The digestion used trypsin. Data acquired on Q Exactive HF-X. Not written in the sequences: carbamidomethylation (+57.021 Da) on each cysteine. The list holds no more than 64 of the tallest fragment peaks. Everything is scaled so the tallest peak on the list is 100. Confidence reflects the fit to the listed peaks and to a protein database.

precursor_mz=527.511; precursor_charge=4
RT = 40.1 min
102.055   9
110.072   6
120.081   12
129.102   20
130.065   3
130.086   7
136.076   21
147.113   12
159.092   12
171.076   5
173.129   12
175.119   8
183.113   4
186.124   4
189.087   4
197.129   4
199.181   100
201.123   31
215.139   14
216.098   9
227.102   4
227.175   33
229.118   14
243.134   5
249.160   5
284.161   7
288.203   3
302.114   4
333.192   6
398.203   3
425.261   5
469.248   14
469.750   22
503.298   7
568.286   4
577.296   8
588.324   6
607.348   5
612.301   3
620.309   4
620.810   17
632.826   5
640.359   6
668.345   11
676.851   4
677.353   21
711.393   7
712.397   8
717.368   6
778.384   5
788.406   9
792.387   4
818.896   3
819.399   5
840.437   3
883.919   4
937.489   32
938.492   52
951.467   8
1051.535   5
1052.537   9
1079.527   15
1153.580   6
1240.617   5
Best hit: VELEDWAGKGAYAEYHLR
Conf.: 99%
Other candidates: none close
Elemental formula: C96H139N25O29
Monoisotopic mass: 2106.0171 Da
Cleavages seen: 12 of 17
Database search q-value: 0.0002
Neutral mass: 2106.015 Da
Fragment matches: a(2) (201.12), imm(Y) (136.08), y(9) (1079.53), b(2) (229.12), imm(W) (159.09), y(12)^2 (668.35), y(6) (788.41), imm(E) (102.06), y(1) (175.12), y(7) (951.47), y(5) (717.37), y(4) (588.32), imm(H) (110.07), y(3) (425.26), y(11)^2 (632.83), y(14)^2 isotope (819.40), y(14)^2 (818.90), y(2) (288.20)
Likely interfering peptide: LILSTNPEAHGLWK, 3+, precursor 526.96. Ions: y(1) (147.11), b(2) (227.18), y(2) (333.19), y(4) (503.30), y(5) (640.36), y(6) (711.39), y(7) (840.44), y(8) (937.49), y(9) (1051.54)